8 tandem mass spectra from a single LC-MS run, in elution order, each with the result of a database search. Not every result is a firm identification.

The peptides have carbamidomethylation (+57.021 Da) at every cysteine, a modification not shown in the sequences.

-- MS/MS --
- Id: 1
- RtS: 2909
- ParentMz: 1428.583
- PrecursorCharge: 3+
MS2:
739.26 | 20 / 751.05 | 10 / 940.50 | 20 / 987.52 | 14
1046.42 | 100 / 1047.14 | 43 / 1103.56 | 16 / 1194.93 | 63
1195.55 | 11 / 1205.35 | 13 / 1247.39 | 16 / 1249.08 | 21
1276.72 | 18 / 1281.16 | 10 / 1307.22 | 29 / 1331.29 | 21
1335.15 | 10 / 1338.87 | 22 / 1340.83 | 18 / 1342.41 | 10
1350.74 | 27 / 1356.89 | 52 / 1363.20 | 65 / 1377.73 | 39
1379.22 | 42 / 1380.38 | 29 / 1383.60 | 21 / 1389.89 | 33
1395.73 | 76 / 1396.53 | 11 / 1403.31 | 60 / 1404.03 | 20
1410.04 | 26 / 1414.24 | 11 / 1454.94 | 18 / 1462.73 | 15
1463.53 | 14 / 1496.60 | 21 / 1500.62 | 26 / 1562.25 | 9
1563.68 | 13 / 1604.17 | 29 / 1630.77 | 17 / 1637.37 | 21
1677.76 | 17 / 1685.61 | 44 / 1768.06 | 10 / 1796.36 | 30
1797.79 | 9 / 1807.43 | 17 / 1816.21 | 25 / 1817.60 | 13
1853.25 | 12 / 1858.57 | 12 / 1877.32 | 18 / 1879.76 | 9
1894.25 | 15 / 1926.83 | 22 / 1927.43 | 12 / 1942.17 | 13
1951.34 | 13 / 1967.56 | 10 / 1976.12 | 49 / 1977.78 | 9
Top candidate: HPFAPTS[Phospho]TAS[Phospho]SDNEEYPSLPDNSDSTMKEPSYSFSSGR with an M+1 precursor
Assignment confidence: outside chance, 20%
Alternative assignments: HPFAPTS[Phospho]TASS[Phospho]DNEEYPSLPDNSDSTMKEPSYSFSSGR with an M+1 precursor, outside chance, 10%; HPFAPTSTAS[Phospho]S[Phospho]DNEEYPSLPDNSDSTMKEPSYSFSSGR with an M+1 precursor, outside chance, 10%; HPFAPTST[Phospho]AS[Phospho]SDNEEYPSLPDNSDSTMKEPSYSFSSGR with an M+1 precursor, outside chance, 10%
Same sequence; the site is what is uncertain.
Peak assignments (first sequence):
940.50	y17 2+
987.52	y9
1046.42	y19 2+
1194.93	y22 2+
1276.72	y23 2+
1395.73	parent-H3PO4 3+
1404.03	b25 2+
1454.94	b26 2+
1462.73	y26 2+
1563.68	y14 or y28 2+
1879.76	y17
1951.34	y35 2+
1976.12	y36-H3PO4 2+
1977.78	y18-NH3 or b36-H3PO4 2+

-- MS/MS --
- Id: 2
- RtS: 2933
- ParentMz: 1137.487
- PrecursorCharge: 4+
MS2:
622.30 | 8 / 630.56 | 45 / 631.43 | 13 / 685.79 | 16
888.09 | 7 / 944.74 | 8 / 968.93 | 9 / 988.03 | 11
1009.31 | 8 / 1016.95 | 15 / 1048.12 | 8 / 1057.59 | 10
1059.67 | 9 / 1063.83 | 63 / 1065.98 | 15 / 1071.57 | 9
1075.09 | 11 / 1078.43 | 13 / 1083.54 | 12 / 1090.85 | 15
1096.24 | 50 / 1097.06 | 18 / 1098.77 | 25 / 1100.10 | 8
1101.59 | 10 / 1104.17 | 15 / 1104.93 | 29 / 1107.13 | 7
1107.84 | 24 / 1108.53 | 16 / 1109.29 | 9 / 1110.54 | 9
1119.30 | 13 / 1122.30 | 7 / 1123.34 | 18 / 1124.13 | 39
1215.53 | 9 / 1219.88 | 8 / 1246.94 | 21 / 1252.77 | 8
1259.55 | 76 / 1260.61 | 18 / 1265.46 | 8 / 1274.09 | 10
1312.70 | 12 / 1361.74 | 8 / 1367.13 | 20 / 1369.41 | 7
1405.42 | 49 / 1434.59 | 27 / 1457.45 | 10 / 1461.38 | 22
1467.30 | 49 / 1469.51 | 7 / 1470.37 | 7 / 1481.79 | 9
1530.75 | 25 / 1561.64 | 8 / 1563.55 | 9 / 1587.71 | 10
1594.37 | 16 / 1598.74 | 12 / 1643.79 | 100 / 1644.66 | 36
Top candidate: LKYGTELNQGDMKPPS[Phospho]YDS[Phospho]DEGNETEVQPQQNSQLMWK with an M+2 precursor
Assignment confidence: outside chance, 15%
Alternative assignments: LKYGT[Phospho]ELNQGDMKPPSYDS[Phospho]DEGNETEVQPQQNSQLMWK with an M+2 precursor, outside chance, 5%; LKYGTELNQGDMKPPS[Phospho]YDSDEGNET[Phospho]EVQPQQNSQLMWK with an M+2 precursor, outside chance, 5%; LKYGT[Phospho]ELNQGDMKPPS[Phospho]YDSDEGNETEVQPQQNSQLMWK with an M+2 precursor, outside chance, 5%
Same sequence; the site is what is uncertain.
Peak assignments (first sequence):
630.56	y10 2+
1009.31	y17 2+
1059.67	b18 2+
1063.83	b28-H3PO4 3+
1065.98	y26 3+
1096.24	b28 3+ or b29-H3PO4 3+
1252.77	y32-H3PO4 3+
1259.55	y10
1260.61	y10 isotope
1265.46	b21 2+
1467.30	b37 3+
1643.79	b28 2+

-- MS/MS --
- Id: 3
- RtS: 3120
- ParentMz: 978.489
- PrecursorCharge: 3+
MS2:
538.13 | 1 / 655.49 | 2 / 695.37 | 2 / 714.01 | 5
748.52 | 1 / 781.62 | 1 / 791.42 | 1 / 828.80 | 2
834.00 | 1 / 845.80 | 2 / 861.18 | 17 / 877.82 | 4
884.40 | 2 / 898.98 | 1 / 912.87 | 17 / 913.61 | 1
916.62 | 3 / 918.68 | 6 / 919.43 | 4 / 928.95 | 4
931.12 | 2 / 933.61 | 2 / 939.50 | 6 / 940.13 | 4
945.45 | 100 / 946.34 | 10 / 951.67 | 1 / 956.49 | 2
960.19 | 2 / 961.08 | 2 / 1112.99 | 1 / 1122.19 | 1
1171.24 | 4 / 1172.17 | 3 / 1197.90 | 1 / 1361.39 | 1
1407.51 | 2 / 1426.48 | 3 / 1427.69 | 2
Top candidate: ALS[Phospho]PAAPRPSRGPS[Phospho]PGPELAATPASIFR with an M+2 precursor
Assignment confidence: uncertain, 60%
Alternative assignments: ALSPAAPRPS[Phospho]RGPS[Phospho]PGPELAATPASIFR with an M+2 precursor, outside chance, 5%; ALS[Phospho]PAAPRPS[Phospho]RGPSPGPELAATPASIFR with an M+2 precursor, outside chance, 5%
Same sequence; the site is what is uncertain.
Peak assignments (first sequence):
714.01	y14 2+
861.18	y25 3+
933.61	y9
945.45	parent-H3PO4 3+
1171.24	y22 2+
1407.51	b14-H3PO4

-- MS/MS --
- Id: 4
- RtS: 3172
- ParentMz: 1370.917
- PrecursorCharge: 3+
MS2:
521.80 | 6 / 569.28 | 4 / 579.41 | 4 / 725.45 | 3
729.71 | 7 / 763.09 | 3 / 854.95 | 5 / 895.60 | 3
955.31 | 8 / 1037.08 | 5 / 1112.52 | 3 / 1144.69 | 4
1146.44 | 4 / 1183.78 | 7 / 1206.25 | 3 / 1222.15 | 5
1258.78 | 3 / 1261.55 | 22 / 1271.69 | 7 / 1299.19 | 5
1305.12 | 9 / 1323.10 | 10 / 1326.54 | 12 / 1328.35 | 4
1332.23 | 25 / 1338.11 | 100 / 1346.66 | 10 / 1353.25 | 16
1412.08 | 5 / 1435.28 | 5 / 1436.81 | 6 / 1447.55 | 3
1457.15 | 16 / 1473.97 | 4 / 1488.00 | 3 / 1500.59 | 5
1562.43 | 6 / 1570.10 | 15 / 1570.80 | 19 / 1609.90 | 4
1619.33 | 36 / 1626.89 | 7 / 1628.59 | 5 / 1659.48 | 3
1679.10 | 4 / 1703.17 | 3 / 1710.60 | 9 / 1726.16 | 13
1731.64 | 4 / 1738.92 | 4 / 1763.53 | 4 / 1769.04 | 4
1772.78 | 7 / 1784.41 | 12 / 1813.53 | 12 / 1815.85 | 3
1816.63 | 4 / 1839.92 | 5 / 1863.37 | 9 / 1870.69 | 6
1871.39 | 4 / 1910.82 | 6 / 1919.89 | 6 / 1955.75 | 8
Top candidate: AQSASVESIPEVLEECTSPADHS[Phospho]DSASVHDMDYVNPR with an M+1 precursor
Assignment confidence: uncertain, 40%
Alternative assignments: AQSASVESIPEVLEECTSPADHSDS[Phospho]ASVHDMDYVNPR with an M+1 precursor, outside chance, 25%; AQSASVESIPEVLEECTSPADHSDSAS[Phospho]VHDMDYVNPR with an M+1 precursor, outside chance, 25%; AQSASVESIPEVLEECTS[Phospho]PADHSDSASVHDMDYVNPR with an M+1 precursor, outside chance, 10%
Same sequence; the site is what is uncertain.
Species: Mus musculus
Peak assignments (first sequence):
1146.44	y9
1222.15	y22-H3PO4 2+
1261.55	b24-H3PO4 2+
1305.12	b25-H3PO4 2+
1326.54	y23-H2O 2+
1338.11	parent-H3PO4 3+
1570.80	y27 2+
1619.33	y28 2+
1626.89	y29-H3PO4 2+
1710.60	y30-H2O 2+ or y30-NH3 2+
1772.78	y15
1813.53	b33 2+
1955.75	y35 2+

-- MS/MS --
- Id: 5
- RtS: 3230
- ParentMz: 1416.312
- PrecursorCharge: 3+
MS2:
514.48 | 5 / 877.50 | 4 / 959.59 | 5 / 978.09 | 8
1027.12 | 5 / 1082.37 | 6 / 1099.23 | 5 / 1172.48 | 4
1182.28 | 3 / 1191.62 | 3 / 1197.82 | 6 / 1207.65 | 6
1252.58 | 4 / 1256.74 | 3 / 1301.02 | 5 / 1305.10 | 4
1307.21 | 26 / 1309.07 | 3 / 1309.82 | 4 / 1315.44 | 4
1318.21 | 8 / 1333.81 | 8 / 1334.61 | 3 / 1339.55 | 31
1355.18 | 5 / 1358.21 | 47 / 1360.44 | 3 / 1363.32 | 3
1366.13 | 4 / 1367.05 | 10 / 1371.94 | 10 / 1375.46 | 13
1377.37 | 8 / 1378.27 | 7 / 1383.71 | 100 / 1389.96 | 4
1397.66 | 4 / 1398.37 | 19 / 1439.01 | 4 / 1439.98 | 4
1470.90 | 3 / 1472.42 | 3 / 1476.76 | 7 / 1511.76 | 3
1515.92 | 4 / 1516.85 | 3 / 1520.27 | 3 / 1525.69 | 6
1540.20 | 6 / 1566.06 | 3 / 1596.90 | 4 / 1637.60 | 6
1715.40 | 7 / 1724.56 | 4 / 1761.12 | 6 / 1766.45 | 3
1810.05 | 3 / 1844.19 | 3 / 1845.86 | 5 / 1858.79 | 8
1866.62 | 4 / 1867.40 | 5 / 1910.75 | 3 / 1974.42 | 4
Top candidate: TEPGTATN[Deamidated]HQGLPSMDSEVLEMS[Phospho]PEKSDGIVEGIDVNGPK
Assignment confidence: uncertain, 50%
Alternative assignments: TEPGTATNHQ[Deamidated]GLPSMDSEVLEMS[Phospho]PEKSDGIVEGIDVNGPK, outside chance, 10%; TEPGTATNHQGLPSMDSEVLEMS[Phospho]PEKSDGIVEGIDVNGPK with an M+1 precursor, outside chance, 10%; TEPGTATNHQGLPSMDSEVLEMS[Phospho]PEKSDGIVEGIDVN[Deamidated]GPK, outside chance, 5%
Deamidation and a 13C precursor both add about 1 Da.
Peak assignments (first sequence):
877.50	y17 2+
1305.10	y24 2+
1307.21	y38-H3PO4 3+ or y37 3+
1339.55	y38 3+
1375.46	b14-NH3 or b26-H3PO4 2+
1383.71	parent-H3PO4 3+
1476.76	b28-H3PO4 2+
1520.27	y28 2+
1525.69	b28 2+
1761.12	b34-H3PO4 2+
1810.05	b34 2+
1845.86	y34 2+

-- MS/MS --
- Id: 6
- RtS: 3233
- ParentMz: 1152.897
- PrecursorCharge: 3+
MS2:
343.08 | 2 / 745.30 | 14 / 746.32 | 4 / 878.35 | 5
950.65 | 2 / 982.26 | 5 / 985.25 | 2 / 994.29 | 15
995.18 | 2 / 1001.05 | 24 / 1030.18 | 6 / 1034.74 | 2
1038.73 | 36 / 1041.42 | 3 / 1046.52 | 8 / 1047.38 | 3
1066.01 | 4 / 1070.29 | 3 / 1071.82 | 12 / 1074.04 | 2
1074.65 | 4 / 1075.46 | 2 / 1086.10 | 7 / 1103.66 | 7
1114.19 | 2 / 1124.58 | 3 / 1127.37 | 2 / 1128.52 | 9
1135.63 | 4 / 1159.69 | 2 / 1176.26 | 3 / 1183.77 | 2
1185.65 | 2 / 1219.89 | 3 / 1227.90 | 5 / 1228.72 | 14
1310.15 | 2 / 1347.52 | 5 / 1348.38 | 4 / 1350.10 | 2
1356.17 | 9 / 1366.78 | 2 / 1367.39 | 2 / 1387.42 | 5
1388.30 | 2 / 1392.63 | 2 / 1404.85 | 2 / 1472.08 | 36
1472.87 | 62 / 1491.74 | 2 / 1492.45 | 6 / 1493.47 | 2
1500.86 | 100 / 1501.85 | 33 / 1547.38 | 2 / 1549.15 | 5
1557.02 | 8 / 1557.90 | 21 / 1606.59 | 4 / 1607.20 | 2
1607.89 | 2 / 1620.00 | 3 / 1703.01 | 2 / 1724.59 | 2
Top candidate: GWVLGPNNYYSFASQQQ[Deamidated]KPEDSTIPSTELAK
Assignment confidence: outside chance, 25%
Alternative assignments: GWVLGPNNYYSFASQQ[Deamidated]QKPEDSTIPSTELAK, outside chance, 25%; GWVLGPNNYYSFASQ[Deamidated]QQKPEDSTIPSTELAK, outside chance, 20%; GWVLGPNNYYSFASQQQKPEDSTIPSTELAK with an M+1 precursor, outside chance, 15%
Species: Mus musculus
Peak assignments (first sequence):
343.08	b3
745.30	y7
746.32	y7 isotope
994.29	y18 2+
1001.05	y27 3+ or b9
1030.18	y19 2+
1038.73	y28 3+
1046.52	y10
1047.38	y10 isotope
1071.82	y29 3+
1103.66	y20 2+
1228.72	y22 2+
1310.15	y23 2+
1367.39	y24 2+
1387.42	y13
1388.30	y13 isotope
1472.87	y26 2+
1500.86	y27 2+
1557.90	y28 2+

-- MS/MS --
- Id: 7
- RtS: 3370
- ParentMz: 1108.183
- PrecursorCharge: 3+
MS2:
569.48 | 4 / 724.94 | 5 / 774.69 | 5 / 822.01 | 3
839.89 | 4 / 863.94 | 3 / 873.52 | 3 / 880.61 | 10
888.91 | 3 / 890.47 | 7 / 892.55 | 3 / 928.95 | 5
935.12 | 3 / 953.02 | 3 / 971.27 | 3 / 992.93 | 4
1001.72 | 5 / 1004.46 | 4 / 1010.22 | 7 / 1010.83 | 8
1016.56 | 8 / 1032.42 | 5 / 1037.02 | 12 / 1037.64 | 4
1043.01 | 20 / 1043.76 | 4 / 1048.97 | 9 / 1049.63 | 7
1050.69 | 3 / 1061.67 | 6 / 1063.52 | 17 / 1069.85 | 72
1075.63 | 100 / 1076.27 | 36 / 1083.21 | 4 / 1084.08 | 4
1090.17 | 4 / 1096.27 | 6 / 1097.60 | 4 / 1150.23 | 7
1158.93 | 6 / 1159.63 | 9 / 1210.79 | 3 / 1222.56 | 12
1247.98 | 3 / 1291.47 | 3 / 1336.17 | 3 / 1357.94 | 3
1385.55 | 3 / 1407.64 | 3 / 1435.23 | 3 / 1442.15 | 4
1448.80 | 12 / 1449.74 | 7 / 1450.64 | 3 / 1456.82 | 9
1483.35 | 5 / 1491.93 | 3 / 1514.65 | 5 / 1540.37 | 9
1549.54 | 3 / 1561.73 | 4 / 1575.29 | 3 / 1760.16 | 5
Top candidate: RSS[Phospho]GGGAATT[Phospho]PRHS[Phospho]PTLPEPGGLSLELPLAR
Assignment confidence: outside chance, 30%
Alternative assignments: RS[Phospho]SGGGAATT[Phospho]PRHS[Phospho]PTLPEPGGLSLELPLAR, outside chance, 20%; RS[Phospho]S[Phospho]GGGAATTPRHS[Phospho]PTLPEPGGLSLELPLAR, outside chance, 10%; RSS[Phospho]GGGAAT[Phospho]TPRHS[Phospho]PTLPEPGGLSLELPLAR, outside chance, 5%
Same sequence; the site is what is uncertain.
Peak assignments (first sequence):
569.48	y5
724.94	y14 2+
880.61	y17 2+ or y8-H2O
888.91	b17-H3PO4 2+
1061.67	y20-H3PO4 2+
1075.63	parent-H3PO4 3+
1222.56	y12
1407.64	y28-H3PO4 2+
1448.80	y14
1449.74	y14 isotope
1456.82	y28 2+
1540.37	y29 2+
1760.16	y17

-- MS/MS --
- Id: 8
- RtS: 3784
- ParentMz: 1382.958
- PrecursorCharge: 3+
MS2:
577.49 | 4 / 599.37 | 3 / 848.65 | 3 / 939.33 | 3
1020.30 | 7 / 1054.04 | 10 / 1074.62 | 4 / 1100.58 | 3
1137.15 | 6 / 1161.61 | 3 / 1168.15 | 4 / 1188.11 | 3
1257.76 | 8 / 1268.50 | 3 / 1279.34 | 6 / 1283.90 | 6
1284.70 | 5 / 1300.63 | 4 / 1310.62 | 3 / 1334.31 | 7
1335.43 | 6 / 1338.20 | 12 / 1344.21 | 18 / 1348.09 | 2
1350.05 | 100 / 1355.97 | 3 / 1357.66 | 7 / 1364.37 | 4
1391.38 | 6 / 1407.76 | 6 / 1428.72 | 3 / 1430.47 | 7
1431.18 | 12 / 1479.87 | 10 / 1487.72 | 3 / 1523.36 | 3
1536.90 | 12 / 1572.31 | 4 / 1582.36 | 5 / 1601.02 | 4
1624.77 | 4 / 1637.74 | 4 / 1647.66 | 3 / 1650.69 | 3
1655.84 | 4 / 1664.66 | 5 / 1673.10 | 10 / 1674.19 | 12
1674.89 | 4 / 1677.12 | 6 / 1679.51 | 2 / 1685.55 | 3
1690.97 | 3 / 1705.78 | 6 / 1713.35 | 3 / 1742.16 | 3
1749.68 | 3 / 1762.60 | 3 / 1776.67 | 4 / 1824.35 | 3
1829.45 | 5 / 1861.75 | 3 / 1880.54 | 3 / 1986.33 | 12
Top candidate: AASEQQADASGGDS[Phospho]PKDESKPPYSYAQLIVQAISSAQDR with an M+1 precursor
Assignment confidence: uncertain, 40%
Alternative assignments: AASEQQADAS[Phospho]GGDSPKDESKPPYSYAQLIVQAISSAQDR with an M+1 precursor, uncertain, 40%; AAS[Phospho]EQQADASGGDSPKDESKPPYSYAQLIVQAISSAQDR with an M+1 precursor, outside chance, 5%
Same sequence; the site is what is uncertain.
Species: Mus musculus
Peak assignments (first sequence):
1054.04	y19 2+
1074.62	y10
1161.61	y21 2+
1300.63	y12
1310.62	b26-H3PO4 2+
1350.05	parent-H3PO4 3+
1428.72	y13
1431.18	b28-H3PO4 2+
1479.87	y26 2+
1487.72	b29-H3PO4 2+
1536.90	b29 2+
1637.74	y30 2+
1673.10	y31 2+
1829.45	b35 2+
1986.33	b38 2+

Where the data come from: The sample under study is from Mus musculus. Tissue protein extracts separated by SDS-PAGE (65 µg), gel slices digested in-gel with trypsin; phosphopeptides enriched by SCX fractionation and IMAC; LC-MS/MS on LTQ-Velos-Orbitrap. Conditions of this sample: run type: fraction series; material: testis; extract: phosphopeptides, SCX-IMAC enrichment; fraction: 8. Digest: trypsin. For these spectra the fragmentation method was CID. Fragments were measured at unit resolution, so match them within 0.5 m/z.